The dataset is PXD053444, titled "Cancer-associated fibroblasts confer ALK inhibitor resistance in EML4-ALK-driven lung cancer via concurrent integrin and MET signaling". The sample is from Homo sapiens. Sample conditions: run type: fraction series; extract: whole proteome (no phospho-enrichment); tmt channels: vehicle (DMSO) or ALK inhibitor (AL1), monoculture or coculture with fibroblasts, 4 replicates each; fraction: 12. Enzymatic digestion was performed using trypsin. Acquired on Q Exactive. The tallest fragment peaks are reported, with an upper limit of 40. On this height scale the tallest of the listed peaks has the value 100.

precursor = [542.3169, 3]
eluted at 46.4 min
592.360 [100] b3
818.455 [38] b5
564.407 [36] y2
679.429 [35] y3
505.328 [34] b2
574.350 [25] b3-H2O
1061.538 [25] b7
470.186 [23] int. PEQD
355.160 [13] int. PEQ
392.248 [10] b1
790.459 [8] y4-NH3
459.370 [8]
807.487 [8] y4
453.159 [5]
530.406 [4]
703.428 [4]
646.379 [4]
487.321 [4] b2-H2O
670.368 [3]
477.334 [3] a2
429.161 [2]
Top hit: [TMTpro]-SLSPEQDIK[TMTpro], 99%
Precursor mass error: -2.5 ppm; Matched intensity: 92%; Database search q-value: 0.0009; From protein: Acyl-coenzyme A thioesterase 9, mitochondrial (ACOT9, Q9Y305); Residues: 158-166; Taxon: Homo sapiens; Residues the ladder does not order: P4-E5, I8-K9